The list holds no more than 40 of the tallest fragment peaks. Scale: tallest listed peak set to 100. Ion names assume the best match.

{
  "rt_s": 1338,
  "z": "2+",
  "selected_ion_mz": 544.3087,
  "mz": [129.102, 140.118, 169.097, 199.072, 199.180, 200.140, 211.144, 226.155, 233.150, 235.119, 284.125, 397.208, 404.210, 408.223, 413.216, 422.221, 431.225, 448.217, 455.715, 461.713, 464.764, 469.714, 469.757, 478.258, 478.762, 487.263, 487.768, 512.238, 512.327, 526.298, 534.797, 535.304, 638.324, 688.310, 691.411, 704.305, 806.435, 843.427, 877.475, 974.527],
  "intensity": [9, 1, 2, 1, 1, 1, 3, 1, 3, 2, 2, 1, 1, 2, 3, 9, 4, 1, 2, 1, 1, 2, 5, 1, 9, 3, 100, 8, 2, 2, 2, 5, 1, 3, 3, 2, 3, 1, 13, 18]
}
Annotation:
169.097	PA internal
211.144	b2
233.150	y2
284.125	PAD internal
397.208	b4
469.757	b9-H2O 2+
478.762	b9 2+
487.263	DRKS internal
487.768	y9 2+
535.304	y5
691.411	y6
806.435	y7
877.475	y8
974.527	y9
Candidate: IPADRKSSTL 99%
Formula: C46H82N14O16
Precursor error: -0.4 ppm
Bond coverage: 7 of 9
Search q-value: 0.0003
Protein match: T cell receptor alpha variable 4 (TRAV4, A0A0B4J268)
Position in protein: 81-90
Species: Homo sapiens
Measured neutral mass: 1086.603 Da

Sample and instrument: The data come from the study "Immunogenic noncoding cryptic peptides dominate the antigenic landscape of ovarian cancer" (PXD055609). The sample under study is from Homo sapiens. Recorded for this sample: clinical group: metastatic ovarian cancer; extract: HLA class I immunopeptidome. Prep note: protease digestion skipped. Measured on Orbitrap Eclipse (HCD).